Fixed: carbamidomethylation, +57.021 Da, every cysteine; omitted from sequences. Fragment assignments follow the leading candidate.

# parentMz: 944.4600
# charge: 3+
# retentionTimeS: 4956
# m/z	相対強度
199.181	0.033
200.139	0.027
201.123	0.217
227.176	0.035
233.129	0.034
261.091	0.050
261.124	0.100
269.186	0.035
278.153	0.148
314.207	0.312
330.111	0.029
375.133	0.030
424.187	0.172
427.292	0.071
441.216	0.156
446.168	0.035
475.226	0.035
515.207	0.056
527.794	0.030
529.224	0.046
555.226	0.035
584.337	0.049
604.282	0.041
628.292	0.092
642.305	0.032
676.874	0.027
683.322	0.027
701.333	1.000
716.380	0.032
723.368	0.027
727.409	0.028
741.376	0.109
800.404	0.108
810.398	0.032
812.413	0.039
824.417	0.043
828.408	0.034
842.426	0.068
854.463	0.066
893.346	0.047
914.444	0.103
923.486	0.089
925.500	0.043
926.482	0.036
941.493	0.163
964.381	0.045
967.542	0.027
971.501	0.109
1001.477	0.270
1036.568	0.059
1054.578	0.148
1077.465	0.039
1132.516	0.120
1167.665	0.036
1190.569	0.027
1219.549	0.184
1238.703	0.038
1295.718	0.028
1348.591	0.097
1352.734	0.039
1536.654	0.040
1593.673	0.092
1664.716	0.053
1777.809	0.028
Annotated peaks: 278.15: y2 +MK | 441.22: y3 +Y | 604.28: y4 +Y | 701.33: y5 +P | 800.40: y6 +V | 914.44: y7 +N | 1001.48: y8 +S | 1132.52: y9 +M | 1219.55: y10 +S | 1348.59: y11 +E | 1536.65: y13 +GM | 1593.67: y14 +G | 1664.72: y15 +A | 1777.81: y16 +L | 201.12: b2 +SL | 314.21: b3 +L | 427.29: b4 +L | 842.43: b8 | 941.49: b9 +V | 1054.58: b10 +I | 1167.67: b11 +L | 1238.70: b12 +A | 1295.72: b13 +G | 1352.73: b14 +G | 261.12: y2-NH3 | 424.19: y3-NH3 | 824.42: b8-H2O | 923.49: b9-H2O | 1036.57: b10-H2O | 199.18: LL-CO internal | 227.18: LL internal | 261.09: ME internal | 375.13: GGME internal | 555.23: PYYM internal
Interpretation: SLLLGDQDVILAGGMESMSNVPYYMK
How sure: 0.99
Next best: none
PTMs: none; Chemical formula: C124H199N29O40S3; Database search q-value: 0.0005; Protein: acetyl-CoA C-acetyltransferase (PSYICH_LOCUS9328, A0A9P0CYT3); Residues: 121-146; Precursor neutral mass: 2830.358 Da; Peptide ends: one end was not made by the enzyme

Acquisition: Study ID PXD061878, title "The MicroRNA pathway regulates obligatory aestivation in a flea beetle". Organism: Psylliodes chrysocephalus. Protease for the digest: trypsin. Instrument: Q Exactive, HCD.